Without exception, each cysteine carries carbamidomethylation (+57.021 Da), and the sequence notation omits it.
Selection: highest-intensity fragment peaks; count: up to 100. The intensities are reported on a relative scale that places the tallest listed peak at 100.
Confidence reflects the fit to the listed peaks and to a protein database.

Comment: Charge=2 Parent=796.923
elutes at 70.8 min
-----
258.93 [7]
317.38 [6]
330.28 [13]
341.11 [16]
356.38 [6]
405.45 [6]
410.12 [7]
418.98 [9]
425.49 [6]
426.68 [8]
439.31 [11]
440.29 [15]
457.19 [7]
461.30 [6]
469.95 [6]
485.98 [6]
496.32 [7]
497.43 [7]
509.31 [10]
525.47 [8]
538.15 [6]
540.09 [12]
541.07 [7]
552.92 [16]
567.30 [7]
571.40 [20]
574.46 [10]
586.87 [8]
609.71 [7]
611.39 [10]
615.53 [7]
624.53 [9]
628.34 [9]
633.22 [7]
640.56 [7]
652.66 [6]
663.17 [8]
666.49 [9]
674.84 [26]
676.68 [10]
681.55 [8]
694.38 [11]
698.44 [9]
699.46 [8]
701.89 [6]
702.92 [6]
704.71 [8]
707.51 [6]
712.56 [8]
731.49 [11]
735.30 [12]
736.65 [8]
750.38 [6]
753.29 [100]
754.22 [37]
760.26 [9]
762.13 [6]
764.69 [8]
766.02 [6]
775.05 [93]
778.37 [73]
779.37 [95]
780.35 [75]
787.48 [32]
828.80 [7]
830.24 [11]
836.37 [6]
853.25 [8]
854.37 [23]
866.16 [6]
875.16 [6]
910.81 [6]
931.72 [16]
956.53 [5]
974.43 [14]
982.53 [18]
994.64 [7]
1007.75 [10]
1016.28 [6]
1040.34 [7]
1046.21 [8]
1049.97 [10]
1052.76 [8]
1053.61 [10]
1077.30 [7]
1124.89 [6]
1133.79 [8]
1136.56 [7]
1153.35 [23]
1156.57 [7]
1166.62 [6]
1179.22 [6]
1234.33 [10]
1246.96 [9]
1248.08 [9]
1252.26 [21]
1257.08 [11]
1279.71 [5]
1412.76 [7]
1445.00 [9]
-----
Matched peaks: y2 = 341.11, y3 = 440.29, b5 = 540.09, b6 = 611.39, precursor-H2O++ = 787.48, y7 or b8 = 854.37, y8 = 982.53, b10 = 1040.34, y9 = 1053.61, b11-NH3 = 1136.56, b11 = 1153.35, y10 = 1166.62, y11 = 1279.71, b13 = 1412.76
Proposed sequence: VVDLLAQDADIVCR[Label:13C(6)] - 0.99
Chemical formula: C61[13C]6H115N19O23S
Theoretical neutral mass: 1591.8335 Da
Matched intensity: 14%
Cleavages seen: 8 of 13
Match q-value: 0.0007
From protein: Adenylosuccinate synthetase isozyme 2 (Adss2, P46664)
Observed mass: 1591.831 Da
Order not shown by the fragments: V1-D3, Q7-D10

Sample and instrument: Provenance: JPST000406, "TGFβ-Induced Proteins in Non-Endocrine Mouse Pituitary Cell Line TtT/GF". Origin (species): Mus musculus. Sample conditions: strain: TtT/GF; material: cultured cells; silac mix: vehicle (light) and TGFβ (heavy); fraction: fraction 2. Proteins were digested with trypsin. Run on LTQ Orbitrap. Fragment masses are of low resolution, good to about 0.5 m/z.